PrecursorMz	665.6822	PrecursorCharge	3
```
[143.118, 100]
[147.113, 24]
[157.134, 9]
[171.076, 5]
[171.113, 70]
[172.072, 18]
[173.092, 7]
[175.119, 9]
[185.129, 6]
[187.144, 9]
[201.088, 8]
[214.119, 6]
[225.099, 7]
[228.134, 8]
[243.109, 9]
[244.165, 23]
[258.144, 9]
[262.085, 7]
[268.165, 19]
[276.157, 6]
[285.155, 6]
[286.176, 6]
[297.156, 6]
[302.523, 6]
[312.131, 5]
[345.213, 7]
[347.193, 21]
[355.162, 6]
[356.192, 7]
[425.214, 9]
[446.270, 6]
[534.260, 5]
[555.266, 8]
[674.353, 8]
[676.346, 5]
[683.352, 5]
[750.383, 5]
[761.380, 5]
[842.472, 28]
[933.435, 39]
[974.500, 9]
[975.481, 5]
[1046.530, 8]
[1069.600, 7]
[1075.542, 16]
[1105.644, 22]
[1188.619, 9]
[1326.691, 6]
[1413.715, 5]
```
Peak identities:
  143.118 a2+
  147.113 y1+
  171.113 b2+
  172.072 internal GN
  173.092 internal AQ(+0.98)-CO
  201.088 internal AQ(+0.98)
  214.119 internal NV
  225.099 internal SH
  228.134 b3+
  243.109 internal AGN
  258.144 y2-H2O+
  276.157 y2+
  285.155 internal GNL
  347.193 y3+
  356.192 internal NLQ
  674.353 y6+
  974.500 y9+
  1075.542 y10+
  1188.619 y11+
Possible peptides:
* VAGNLQSHLTSNVNNVAQ(+0.98)K | 0.99
Modified residues: deamidation on Q18
Error: +3.3 ppm
Neutral mass: 1994.025 Da

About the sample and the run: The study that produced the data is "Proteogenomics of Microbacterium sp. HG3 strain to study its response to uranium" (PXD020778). Derived from Microbacterium sp. Sample details: strain: HG3. The digestion used trypsin. The instrument was Q Exactive HF.